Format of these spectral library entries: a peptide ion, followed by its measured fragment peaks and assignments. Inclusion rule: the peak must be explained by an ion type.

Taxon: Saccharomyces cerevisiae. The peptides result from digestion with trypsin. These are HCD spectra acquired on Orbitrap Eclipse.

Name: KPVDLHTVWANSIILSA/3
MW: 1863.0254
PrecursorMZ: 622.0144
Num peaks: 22
159.076 7 y2-H2O
159.090 6 immonium W
173.128 8 internal TV-CO
177.087 54 y2
201.123 22 internal TV
202.081 4 internal NS
272.161 7 y3-H2O
290.172 10 y3
314.208 6 internal SII
538.803 6 b9++
574.318 17 b10++
631.339 17 b11++
631.842 21 b11++ isotope
665.851 100 b12-H2O++
674.855 95 b12++
722.391 64 b13-H2O++
731.398 50 b13++
779.427 10 b14-NH3++
787.942 35 b14++
890.515 17 b8
1076.575 5 b9
1147.618 7 b10
Match confidence: confident, 99%

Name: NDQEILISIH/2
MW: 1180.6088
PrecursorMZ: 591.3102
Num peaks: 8
156.076 80 y1
202.082 30 a2
230.077 37 b2
356.191 100 y3
469.275 65 y4
487.177 56 b4
582.360 92 y5
695.441 64 y6
Match confidence: confident, 99%

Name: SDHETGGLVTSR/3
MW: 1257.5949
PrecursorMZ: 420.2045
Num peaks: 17
158.092 5 y1-NH3
175.119 28 y1
216.097 7 internal TGG
245.124 7 y2-NH3
262.150 15 y2
267.107 10 internal HE
322.115 8 b3-H2O
340.124 8 b3
363.198 100 y3
444.260 7 y4-H2O
462.266 65 y4
469.167 9 b4
627.239 7 b6
656.267 8 a7
684.257 64 b7
769.344 12 a8
797.340 30 b8
Match confidence: confident, 99%

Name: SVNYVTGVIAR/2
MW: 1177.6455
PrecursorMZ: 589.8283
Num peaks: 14
159.112 42 a2
175.119 7 y1
187.107 22 b2
201.123 7 internal VT
250.118 33 internal NY-CO
278.113 20 internal NY
283.140 8 b3-H2O
301.150 42 b3
464.215 19 b4
515.329 30 y5
616.376 100 y6
715.444 71 y7
878.507 41 y8
992.547 57 y9
Match confidence: confident, 99%